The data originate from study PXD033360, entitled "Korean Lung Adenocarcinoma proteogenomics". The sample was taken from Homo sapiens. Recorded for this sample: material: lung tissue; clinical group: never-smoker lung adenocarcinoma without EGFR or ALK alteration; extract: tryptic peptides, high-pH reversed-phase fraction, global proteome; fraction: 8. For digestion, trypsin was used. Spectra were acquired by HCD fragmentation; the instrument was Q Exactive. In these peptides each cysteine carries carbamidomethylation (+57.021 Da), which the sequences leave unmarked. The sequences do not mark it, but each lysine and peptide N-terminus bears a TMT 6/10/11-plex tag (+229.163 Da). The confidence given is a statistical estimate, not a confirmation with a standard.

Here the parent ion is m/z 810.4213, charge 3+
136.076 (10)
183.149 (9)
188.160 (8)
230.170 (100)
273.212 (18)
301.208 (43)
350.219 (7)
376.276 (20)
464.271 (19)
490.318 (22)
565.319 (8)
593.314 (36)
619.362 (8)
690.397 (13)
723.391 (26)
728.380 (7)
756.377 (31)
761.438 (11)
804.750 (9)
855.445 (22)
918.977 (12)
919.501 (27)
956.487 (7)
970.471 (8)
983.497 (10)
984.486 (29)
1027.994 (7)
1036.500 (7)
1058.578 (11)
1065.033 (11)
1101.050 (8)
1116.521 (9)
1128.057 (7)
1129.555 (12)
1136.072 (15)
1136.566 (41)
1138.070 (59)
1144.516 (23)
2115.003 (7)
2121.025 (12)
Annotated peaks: imm Y (136.076); cleaved tag (230.170); a1 (273.212); b1 (301.208); y1 (376.276); b2 (464.271); y2 (490.318); a3 (565.319); b3 (593.314); y3 (619.362); y4 (690.397); y11++ (723.391); a4 (728.380); b4 (756.377); y5 (761.438); precursor-NH3+++ (804.750); b5 (855.445); y14++ (918.977); y7 (919.501); a6 (956.487); b15++ (970.471); y15++ (983.497); b6 (984.486); y8-NH3 (1058.578); y16++ (1065.033); a7 (1116.521); b7 (1144.516)
Best match: AYEYVECPIRGTAAENK
ID confidence: 99%
Molecular formula: C101[13C]8H171N25[15N]2O33S; Theoretical neutral mass: 2428.2462 Da; Mass error: -1.7 ppm; Cleavages seen: 13 of 16; From protein: Holocytochrome c-type synthase (HCCS, P53701); Position in protein: 60-76; Observed mass: 2428.242 Da; Residues the ladder does not order: P8-R10, G11-T12